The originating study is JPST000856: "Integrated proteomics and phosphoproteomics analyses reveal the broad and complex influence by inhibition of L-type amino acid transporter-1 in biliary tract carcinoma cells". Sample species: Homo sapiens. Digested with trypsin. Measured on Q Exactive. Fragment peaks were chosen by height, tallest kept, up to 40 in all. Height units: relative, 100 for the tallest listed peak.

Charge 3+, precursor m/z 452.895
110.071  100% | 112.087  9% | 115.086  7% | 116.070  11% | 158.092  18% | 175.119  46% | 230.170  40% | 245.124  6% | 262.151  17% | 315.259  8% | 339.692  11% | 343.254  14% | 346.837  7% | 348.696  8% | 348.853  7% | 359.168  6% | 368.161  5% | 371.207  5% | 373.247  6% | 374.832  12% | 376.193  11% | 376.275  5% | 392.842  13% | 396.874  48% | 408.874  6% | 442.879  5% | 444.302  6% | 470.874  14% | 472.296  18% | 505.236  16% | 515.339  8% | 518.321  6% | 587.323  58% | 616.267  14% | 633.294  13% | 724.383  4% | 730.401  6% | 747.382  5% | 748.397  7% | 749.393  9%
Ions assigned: 175.12 y1 +R, 262.15 y2 +S, 376.19 y3 +N, 505.24 y4 +E, 633.29 y5 +Q, 343.25 b1 +(tmt)-L, 472.30 b2 +E, 587.32 b3 +N(deam), 724.38 b4 +H, 158.09 y1-NH3, 245.12 y2-NH3, 359.17 y3-NH3, 616.27 y5-NH3, 315.26 a1, 444.30 a2, 110.07 imm(H), 112.09 imm(R-NH3), 230.17 intact tag
Peptide: (tmt)-LEN(deam)HQENSR [very high]
Mods: a TMT 6/10/11-plex tag on the N-terminus and deamidation on N3
Intensity explained: 66%
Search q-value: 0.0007
Protein: Cell growth-regulating nucleolar protein (LYAR, Q9NX58)
Position in protein: 208-216
Order taken from the database: none